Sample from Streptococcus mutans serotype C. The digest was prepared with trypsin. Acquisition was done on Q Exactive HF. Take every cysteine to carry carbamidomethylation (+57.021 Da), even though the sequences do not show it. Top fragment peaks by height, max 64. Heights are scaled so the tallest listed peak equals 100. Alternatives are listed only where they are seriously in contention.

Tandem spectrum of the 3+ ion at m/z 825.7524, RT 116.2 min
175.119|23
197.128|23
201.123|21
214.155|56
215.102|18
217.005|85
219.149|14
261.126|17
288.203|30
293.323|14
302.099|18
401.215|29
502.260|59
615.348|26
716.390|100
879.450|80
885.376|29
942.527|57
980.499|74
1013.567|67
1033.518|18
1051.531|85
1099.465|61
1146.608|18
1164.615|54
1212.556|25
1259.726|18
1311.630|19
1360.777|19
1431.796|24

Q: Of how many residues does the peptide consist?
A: Residues: 22.

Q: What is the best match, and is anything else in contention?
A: EPLMDNGQVDLVIATYTITPER (99%)

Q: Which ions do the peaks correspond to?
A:
y(6) 716.390
y(9) 1051.531
y(7) 879.450
y(8) 980.499
b(10) 1099.465
y(4) 502.260
y(10) 1164.615
y(3) 401.215
b(8) 885.376
y(5) 615.348
b(11) 1212.556
y(1) 175.119
b(12) 1311.630
y(9)-H2O 1033.518
int VD 215.102
y(10)-H2O 1146.608